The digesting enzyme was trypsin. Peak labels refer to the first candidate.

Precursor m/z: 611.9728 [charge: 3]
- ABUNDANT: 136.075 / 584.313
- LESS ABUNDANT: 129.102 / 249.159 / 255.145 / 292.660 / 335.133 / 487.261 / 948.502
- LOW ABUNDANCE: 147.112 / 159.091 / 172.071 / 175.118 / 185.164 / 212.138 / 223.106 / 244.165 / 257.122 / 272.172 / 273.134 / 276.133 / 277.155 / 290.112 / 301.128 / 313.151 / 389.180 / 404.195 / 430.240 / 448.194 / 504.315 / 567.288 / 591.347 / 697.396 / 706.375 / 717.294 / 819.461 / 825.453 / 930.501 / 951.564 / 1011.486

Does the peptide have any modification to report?
No modification to report.

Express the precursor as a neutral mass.
Mass (neutral) 1832.897 Da, computed as (m/z − 1.00728) × 3.

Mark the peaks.
| m/z | ion |
|---|---|
| 584.31 | y6 |
| 136.08 | imm. Y |
| 487.26 | y5 |
| 292.66 | y6^2 |
| 255.15 | y2-17 |
| 335.13 | b3 |
| 172.07 | b2 |
| 175.12 | y1 |
| 276.13 | FQ internal |
| 159.09 | imm. W |
| 301.13 | NW internal |
| 567.29 | y6-17 |
| 697.40 | y7 |
| 257.12 | QQ internal |
| 717.29 | b6-17 |
| 430.24 | y4 |
| 273.13 | NW-28 internal |
| 448.19 | NWF internal |
| 404.20 | FQQ internal |
| 272.17 | y2 |
| 313.15 | PGSA internal |
| 825.45 | y8 |

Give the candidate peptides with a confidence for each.
GNYVNWFQQIPGSAPR
Certainty: 99%

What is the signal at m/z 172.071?
The m/z 172.071 peak is b2, meaning the first 2 residues (GN), charge 1+.

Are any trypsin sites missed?
No, none.

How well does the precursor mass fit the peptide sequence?
Calc. m/z 611.9725, error +0.4 ppm.

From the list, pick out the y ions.
y1, y2, y4, y5, y6, y7 and y8.